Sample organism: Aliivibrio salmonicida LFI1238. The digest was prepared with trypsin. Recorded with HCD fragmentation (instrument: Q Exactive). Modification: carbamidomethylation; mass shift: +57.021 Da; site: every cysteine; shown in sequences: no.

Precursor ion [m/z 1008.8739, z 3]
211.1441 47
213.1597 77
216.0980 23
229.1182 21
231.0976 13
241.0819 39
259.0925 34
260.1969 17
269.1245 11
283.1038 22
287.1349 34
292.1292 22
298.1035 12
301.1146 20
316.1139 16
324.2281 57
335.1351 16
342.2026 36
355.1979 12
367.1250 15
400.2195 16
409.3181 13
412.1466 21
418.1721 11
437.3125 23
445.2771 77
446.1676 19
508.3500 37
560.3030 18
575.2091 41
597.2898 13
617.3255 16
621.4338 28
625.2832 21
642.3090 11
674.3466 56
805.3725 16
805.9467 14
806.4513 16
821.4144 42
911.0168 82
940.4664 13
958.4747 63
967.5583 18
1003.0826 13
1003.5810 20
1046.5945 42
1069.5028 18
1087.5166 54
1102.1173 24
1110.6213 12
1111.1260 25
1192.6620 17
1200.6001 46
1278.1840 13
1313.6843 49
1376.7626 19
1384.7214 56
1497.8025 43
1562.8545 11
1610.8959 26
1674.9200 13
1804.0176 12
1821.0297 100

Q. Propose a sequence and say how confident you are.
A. LVEEGNYQSALPILLALLEHFGGN[+0.9840]GQIK (prob. 98%)

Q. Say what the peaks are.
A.
260.1969 → y2 +IK
445.2771 → y4 +GQ
560.3030 → y5 +N[+0.9840]
617.3255 → y6 +G
674.3466 → y7 +G
821.4144 → y8 +F
958.4747 → y9 +H
1087.5166 → y10 +E
1200.6001 → y11 +L
1313.6843 → y12 +L
1384.7214 → y13 +A
1497.8025 → y14 +L
1610.8959 → y15 +L
805.9467 → y15(2+)
1821.0297 → y17 +PI
911.0168 → y17(2+)
967.5583 → y18(2+) +L
1003.0826 → y19(2+) +A
1046.5945 → y20(2+) +S
1110.6213 → y21(2+) +Q
213.1597 → b2 +LV
342.2026 → b3 +E
642.3090 → b6 +EGN
805.3725 → b7 +Y
1069.5028 → y10-H2O
1102.1173 → y21-NH3(2+)
625.2832 → b6-NH3
211.1441 → int. LP
216.0980 → int. QS
229.1182 → int. VE
231.0976 → int. EE-CO
241.0819 → int. EE-H2O
259.0925 → int. EE
269.1245 → int. QSA-H2O
283.1038 → int. EGN-H2O
287.1349 → int. QSA
292.1292 → int. YQ
298.1035 → int. EEG-H2O
301.1146 → int. EGN
316.1139 → int. EEG
324.2281 → int. LPI
335.1351 → int. GNY
400.2195 → int. QSAL
437.3125 → int. LPIL
508.3500 → int. PILLA
621.4338 → int. PILLAL
806.4513 → y15(2+) iso1
1003.5810 → y19(2+) iso1
1111.1260 → y21(2+) iso1

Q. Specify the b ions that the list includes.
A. b2, b3, b6 and b7.

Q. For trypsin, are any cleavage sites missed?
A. It has none.